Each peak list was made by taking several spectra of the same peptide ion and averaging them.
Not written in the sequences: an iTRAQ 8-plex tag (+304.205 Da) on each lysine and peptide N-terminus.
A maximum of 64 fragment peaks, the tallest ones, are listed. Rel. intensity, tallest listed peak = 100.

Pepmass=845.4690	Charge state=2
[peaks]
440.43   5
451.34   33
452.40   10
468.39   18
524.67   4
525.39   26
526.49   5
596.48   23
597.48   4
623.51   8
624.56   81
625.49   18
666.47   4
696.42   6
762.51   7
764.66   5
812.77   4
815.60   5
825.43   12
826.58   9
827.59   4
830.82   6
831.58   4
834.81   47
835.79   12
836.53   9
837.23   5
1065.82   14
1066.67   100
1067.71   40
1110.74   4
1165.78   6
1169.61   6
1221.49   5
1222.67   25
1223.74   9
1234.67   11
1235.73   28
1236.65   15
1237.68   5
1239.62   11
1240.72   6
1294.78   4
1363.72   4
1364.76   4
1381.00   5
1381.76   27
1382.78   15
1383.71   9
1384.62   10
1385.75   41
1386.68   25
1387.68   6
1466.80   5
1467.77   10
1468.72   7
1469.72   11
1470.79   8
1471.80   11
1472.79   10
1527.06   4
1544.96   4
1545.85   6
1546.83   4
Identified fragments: 451.34 y1+ +K | 1066.67 y6+ | 1165.78 y7+ +V | 1222.67 y8+ +G | 468.39 b1+ +Y | 525.39 b2+ +G | 624.56 b3+ +V | 1110.74 b7+ | 1239.62 b8+ +E | 440.43 a1+ | 596.48 a3+ | 836.53 prec-H2O++ | 452.40 y1+ isotope | 526.49 b2+ isotope | 625.49 b3+ isotope | 1067.71 y6+ isotope | 1223.74 y8+ isotope | 1240.72 b8+ isotope
ID: YGVPEPYEK
Probability correct: 95%
PTMs: only the fixed ones; Molecular formula: C65[13C]14H120N16[15N]2O22; Bond coverage: 5 of 8; Residues whose order the peaks leave open: P4-Y7

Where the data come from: Organism: Arabidopsis thaliana. Fragmentation type: CID. Fragment masses are of low resolution, good to about 0.5 m/z.